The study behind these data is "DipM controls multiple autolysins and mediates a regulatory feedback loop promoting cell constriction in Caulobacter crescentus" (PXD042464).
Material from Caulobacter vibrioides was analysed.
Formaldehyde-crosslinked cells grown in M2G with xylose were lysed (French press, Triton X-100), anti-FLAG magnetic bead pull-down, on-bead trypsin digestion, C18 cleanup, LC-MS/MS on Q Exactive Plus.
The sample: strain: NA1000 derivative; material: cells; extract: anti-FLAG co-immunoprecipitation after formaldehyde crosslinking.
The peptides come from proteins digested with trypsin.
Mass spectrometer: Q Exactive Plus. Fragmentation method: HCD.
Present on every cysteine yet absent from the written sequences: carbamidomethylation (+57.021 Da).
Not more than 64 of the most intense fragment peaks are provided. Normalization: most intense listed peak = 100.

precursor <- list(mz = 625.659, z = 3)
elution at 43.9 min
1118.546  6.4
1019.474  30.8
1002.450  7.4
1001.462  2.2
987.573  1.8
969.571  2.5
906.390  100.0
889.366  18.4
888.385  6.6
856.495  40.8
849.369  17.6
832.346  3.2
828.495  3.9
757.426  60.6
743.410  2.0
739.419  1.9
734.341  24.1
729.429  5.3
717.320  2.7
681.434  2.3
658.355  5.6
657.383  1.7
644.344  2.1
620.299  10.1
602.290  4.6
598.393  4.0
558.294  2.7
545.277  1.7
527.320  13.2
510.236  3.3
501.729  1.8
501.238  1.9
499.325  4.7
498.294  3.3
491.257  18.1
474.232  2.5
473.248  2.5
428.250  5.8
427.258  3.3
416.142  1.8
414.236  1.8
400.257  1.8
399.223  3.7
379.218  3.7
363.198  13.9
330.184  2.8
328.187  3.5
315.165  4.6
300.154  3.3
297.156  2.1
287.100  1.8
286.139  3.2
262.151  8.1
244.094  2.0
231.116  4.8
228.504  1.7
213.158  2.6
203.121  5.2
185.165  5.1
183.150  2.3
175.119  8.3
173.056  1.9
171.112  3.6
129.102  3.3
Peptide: KADIVVMVLGDNEQTSR [98%]
Modifications: none
Formula: C78H135N23O28S
Theoretical neutral mass: 1873.9568 Da
Explained intensity: 93%
Bonds covered: 13 of 16
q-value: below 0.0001
Protein match: beta-glucosidase (CCNA_03149, A0A0H3CBJ4)
Location: 547-563
Measured neutral mass: 1873.955 Da
Residues whose order the peaks leave open: K1-D3, V6-M7
Fragment assignments:
m/z 906.39: y8
m/z 757.43: b7
m/z 856.50: b8
m/z 1019.47: y9
m/z 734.34: y6
m/z 889.37: y8-NH3
m/z 491.26: y4
m/z 849.37: y7
m/z 363.20: y3
m/z 527.32: b5
m/z 620.30: y5
m/z 175.12: y1
m/z 262.15: y2
m/z 1002.45: y9-NH3
m/z 888.39: y8-H2O
m/z 1118.55: y10
m/z 428.25: b4
m/z 729.43: a7
m/z 203.12: internal VM-CO
m/z 185.17: internal IV-CO
m/z 231.12: internal VM
m/z 499.33: a5
m/z 602.29: y5-H2O
m/z 315.17: b3
m/z 828.50: a8
m/z 379.22: b7++
m/z 399.22: internal ADIV
m/z 171.11: internal LG
m/z 328.19: internal DIV
m/z 427.26: internal DIVV
m/z 300.15: internal ADI
m/z 510.24: y9++
m/z 286.14: internal LGD
m/z 832.35: y7-NH3
m/z 330.18: internal VVM
m/z 717.32: y6-NH3
m/z 213.16: internal IV
m/z 473.25: y4-H2O
m/z 474.23: y4-NH3
m/z 969.57: b9
m/z 1001.46: y9-H2O
m/z 297.16: b3-H2O
m/z 244.09: internal NE
m/z 739.42: b7-H2O
m/z 173.06: internal GD
m/z 501.24: y9-H2O++
m/z 400.26: a4
m/z 287.10: internal GDN
m/z 501.73: y9-NH3++
m/z 416.14: internal GDNE